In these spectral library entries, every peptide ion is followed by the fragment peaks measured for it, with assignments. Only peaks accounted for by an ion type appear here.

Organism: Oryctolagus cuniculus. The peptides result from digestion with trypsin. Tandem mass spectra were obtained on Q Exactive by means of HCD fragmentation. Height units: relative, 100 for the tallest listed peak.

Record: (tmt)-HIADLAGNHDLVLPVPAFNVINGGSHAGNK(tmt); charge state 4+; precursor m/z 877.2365
110.0715 52 imm. H
120.0809 13 imm. F
141.1021 9 internal-PA-CO
169.0969 23 internal-PA
169.1332 18 internal-PV-CO
197.1281 9 internal-PV
211.1438 5 internal-LP
229.1182 5 internal-DL
230.1702 21 cleaved tag
253.0926 14 internal-HD
262.1183 9 internal-FN
316.1650 14 internal-PAF
367.2286 13 b1
376.2751 7 y1
378.2213 4 y5++
424.1568 6 internal-GNHD
430.2083 19 internal-PAFN
480.3130 7 b2
490.3170 5 y2
529.2761 17 internal-PAFNV
535.7798 4 y9++
547.3395 24 y3
579.8149 11 b9++
618.3757 20 y4
628.3238 5 b10-H2O++
628.8153 20 b10-NH3++
637.3275 100 b10++
642.3596 4 internal-PAFNVI
666.3769 24 b4
685.3578 5 b11-NH3++
693.8696 33 b11++
743.4044 20 b12++
755.4370 11 y5
779.4594 7 b5
791.4334 4 b13-NH3++
799.9453 7 b13++
842.4651 5 y6
847.9418 4 y15-NH3++
848.4431 6 y15-NH3++ isotope
850.4987 8 b6
856.4576 18 y15++
899.4868 7 y7
907.5200 6 b7
956.5121 17 y8
1021.5624 14 b8
1053.5327 3 y9-NH3
1070.5548 25 y9
1183.6401 10 y10
1282.7025 5 y11
ID confidence: very strong